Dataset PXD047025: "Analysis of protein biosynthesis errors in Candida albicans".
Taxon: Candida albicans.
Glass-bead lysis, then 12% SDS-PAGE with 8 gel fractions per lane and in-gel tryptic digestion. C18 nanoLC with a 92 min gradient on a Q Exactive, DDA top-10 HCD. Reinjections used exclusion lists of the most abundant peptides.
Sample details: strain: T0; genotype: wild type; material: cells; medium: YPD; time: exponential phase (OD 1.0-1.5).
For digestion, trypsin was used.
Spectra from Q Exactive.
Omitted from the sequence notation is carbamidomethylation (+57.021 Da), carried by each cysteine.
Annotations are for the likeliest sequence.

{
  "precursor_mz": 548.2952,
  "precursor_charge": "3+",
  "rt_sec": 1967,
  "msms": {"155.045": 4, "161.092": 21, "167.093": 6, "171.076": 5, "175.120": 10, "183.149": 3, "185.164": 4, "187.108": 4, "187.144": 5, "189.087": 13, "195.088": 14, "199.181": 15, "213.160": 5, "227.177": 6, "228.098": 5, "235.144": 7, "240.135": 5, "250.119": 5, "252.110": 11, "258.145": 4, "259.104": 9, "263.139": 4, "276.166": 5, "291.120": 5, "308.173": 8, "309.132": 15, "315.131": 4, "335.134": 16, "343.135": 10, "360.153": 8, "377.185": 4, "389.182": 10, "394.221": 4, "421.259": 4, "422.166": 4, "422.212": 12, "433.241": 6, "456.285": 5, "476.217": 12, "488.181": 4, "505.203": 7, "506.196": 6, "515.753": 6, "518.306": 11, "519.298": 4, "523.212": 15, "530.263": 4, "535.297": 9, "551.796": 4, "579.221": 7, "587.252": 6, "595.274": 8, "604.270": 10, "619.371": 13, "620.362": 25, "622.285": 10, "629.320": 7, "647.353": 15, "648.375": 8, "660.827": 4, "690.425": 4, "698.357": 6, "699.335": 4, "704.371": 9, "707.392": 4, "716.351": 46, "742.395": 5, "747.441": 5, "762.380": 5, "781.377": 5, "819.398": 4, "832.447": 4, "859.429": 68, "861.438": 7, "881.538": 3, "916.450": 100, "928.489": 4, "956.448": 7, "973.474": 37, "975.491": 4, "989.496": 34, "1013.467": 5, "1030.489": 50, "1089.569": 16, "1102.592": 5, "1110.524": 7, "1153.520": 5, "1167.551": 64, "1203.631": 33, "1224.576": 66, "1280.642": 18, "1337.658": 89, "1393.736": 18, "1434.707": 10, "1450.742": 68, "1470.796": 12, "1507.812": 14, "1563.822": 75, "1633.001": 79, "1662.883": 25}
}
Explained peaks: 258.145 is y2-H2O | 422.212 is y7-H2O++ | 530.263 is y4-NH3 | 551.796 is y10++ | 707.392 is y13++ | 861.438 is y7 | 989.496 is y9 | 1102.592 is y10 | 1203.631 is y11 | 1470.796 is y14
Shortlist:
1. ATGPITIGASNIRDEK	0.90
Mods: none
Chemical formula: C69H119N21O25
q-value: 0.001
Organism: Candida albicans
Measured neutral mass: 1641.864 Da
Order taken from the database: A1-T2, P4-I5, G8-A9, S10-K16